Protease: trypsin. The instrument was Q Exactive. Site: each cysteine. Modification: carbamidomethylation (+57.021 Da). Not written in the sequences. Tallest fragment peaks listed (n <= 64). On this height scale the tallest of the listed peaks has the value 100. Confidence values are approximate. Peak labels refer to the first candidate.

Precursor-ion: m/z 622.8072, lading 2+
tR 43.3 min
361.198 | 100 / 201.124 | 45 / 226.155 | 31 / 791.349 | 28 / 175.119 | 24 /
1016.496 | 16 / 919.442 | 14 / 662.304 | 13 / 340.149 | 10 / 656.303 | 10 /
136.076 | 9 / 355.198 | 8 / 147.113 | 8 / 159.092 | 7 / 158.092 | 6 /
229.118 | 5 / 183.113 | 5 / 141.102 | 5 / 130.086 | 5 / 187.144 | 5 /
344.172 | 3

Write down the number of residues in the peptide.
9 residues in total.

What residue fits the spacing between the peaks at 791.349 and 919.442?
Gap of 128.093 observed, consistent with residue mass 128.095 for lysine (K).

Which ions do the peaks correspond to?
| m/z | ion |
|---|---|
| 175.119 | y1 +R |
| 361.198 | y2 +W |
| 662.304 | y4 +WD |
| 791.349 | y5 +E |
| 919.442 | y6 +K |
| 1016.496 | y7 +P |
| 229.118 | b2 +DL |
| 158.092 | y1-NH3 |
| 344.172 | y2-NH3 |
| 201.124 | a2 |
| 226.155 | int PK |
| 355.198 | int PKE |
| 656.303 | int PKEWD |
| 159.092 | imm. W |

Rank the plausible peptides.
1. DLPKEWDWR [very high, 99%]

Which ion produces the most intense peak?
m/z 361.198: y2, the last 2 residues (WR), charge 1+.

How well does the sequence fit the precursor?
Theoretical m/z 622.8066; mass error +1.0 ppm.

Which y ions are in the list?
y1, y2, y4, y5, y6 and y7.